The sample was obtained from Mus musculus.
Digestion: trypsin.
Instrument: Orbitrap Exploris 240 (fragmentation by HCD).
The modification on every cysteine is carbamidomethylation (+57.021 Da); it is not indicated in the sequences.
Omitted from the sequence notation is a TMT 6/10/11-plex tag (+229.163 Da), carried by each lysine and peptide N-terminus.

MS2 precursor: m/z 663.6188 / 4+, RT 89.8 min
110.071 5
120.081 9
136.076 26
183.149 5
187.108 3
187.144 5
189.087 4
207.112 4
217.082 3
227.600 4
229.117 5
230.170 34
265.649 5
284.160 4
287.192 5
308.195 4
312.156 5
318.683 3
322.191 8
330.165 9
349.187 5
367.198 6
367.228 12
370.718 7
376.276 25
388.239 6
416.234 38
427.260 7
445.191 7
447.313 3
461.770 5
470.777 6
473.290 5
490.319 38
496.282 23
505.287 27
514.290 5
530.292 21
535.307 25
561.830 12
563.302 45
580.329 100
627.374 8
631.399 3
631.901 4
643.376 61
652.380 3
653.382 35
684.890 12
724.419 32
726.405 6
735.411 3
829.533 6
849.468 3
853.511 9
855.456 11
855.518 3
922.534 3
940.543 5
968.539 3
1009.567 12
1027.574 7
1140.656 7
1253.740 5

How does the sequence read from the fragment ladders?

The precursor sits at m/z 663.6188 with charge 4+, so the neutral mass is 2650.446 Da.

We read the y series from the C-terminus, starting from water plus a proton (19.018):
y1 376.276: +357.258 = K(+229.16)
y2 490.319: +114.043 = N
y3 653.382: +163.063 = Y
y4 724.419: +71.037 = A
y5 855.456: +131.037 = M
MH+ - last y ion: 1796.00 = a gap, left open

b fragments, read from the N-terminus, starting with one proton (1.007):
b1 367.228: +366.221 = H with the terminal +229.16
b2 530.292: +163.064 = Y
b3 643.376: +113.084 = L/I
b5 853.511: +210.135 = a gap (could be L/I + P, in either order)
b6 940.543: +87.032 = S
b7 1027.574: +87.031 = S
b8 1140.656: +113.082 = L/I
b9 1253.740: +113.084 = L/I

Given the precursor mass, the b ion at 1253.740 and the y ion at 855.456 break bonds that are 543.26 apart: a gap, left open

Reading, N- to C-terminus: HYL[gap 210.135]SSLL[gap 543.26]MAYNK (unresolved stretches are given as masses). L is written for L/I.

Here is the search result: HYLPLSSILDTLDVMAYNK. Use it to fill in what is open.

PL accounts for the 210.135 gap (calc. 210.137).
DTLDV accounts for the 543.26 gap (calc. 543.254).
Total: 2650.445 Da calculated, 2650.446 Da from the precursor.

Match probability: 99%
Peak assignments: 110.071 (imm(H)), 136.076 (imm(Y)), 189.087 (int. DT-CO), 217.082 (int. DT), 229.117 (int. LD), 230.170 (intact tag), 265.649 (b2²⁺), 312.156 (int. LDT-H2O), 318.683 (y3-NH3²⁺), 322.191 (b3²⁺), 330.165 (int. LDT), 367.228 (b1), 370.718 (b4²⁺), 376.276 (y1), 427.260 (b5²⁺), 445.191 (int. DTLD), 461.770 (b6-H2O²⁺), 470.777 (b6²⁺), 473.290 (y2-NH3), 490.319 (y2), 505.287 (b7-H2O²⁺), 514.290 (b7²⁺), 530.292 (b2), 561.830 (b8-H2O²⁺), 627.374 (b9²⁺), 643.376 (b3), 653.382 (y3), 684.890 (b10²⁺), 724.419 (y4), 726.405 (b11-H2O²⁺), 735.411 (b11²⁺), 849.468 (b13²⁺), 853.511 (b5), 855.456 (y5), 922.534 (b6-H2O), 940.543 (b6), 1009.567 (b7-H2O), 1027.574 (b7), 1140.656 (b8), 1253.740 (b9)